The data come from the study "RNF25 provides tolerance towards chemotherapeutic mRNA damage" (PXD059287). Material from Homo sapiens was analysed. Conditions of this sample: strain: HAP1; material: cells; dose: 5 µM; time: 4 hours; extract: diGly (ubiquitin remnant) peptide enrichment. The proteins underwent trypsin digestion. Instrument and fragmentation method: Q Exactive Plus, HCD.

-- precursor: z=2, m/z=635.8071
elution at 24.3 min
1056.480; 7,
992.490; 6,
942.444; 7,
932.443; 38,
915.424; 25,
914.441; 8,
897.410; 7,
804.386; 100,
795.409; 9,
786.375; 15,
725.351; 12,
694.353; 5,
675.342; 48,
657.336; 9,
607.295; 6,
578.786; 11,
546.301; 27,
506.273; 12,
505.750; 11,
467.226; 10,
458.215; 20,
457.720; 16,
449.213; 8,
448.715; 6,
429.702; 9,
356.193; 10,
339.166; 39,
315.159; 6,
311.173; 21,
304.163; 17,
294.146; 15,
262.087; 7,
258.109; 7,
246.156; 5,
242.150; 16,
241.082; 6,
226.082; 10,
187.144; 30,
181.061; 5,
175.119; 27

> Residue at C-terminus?
Arginine [R].

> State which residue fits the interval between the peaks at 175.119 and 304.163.
Taking the difference yields 129.044, in agreement with glutamate (E), residue mass 129.043.

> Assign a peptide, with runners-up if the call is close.
[Gln->pyro-Glu]-QNLQEEK[GG]ER [0.99]

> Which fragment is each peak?
| m/z | ion |
|---|---|
| 175.12 | y1 |
| 304.16 | y2 |
| 546.30 | y3 |
| 675.34 | y4 |
| 804.39 | y5 |
| 932.44 | y6 |
| 226.08 | b2 |
| 339.17 | b3 |
| 467.23 | b4 |
| 657.34 | y4-H2O |
| 786.38 | y5-H2O |
| 914.44 | y6-H2O |
| 915.42 | y6-NH3 |
| 457.72 | y6-H2O²⁺ |
| 458.22 | y6-NH3²⁺ |
| 449.21 | b4-H2O |
| 311.17 | a3 |
| 242.15 | int LQ |
| 258.11 | int QE |
| 356.19 | int NLQ |

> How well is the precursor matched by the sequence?
From the calculated m/z, 635.8047, an error of +3.7 ppm follows.

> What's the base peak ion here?
m/z 804.386 is y5: the last 5 residues (EEKER), charge 1+.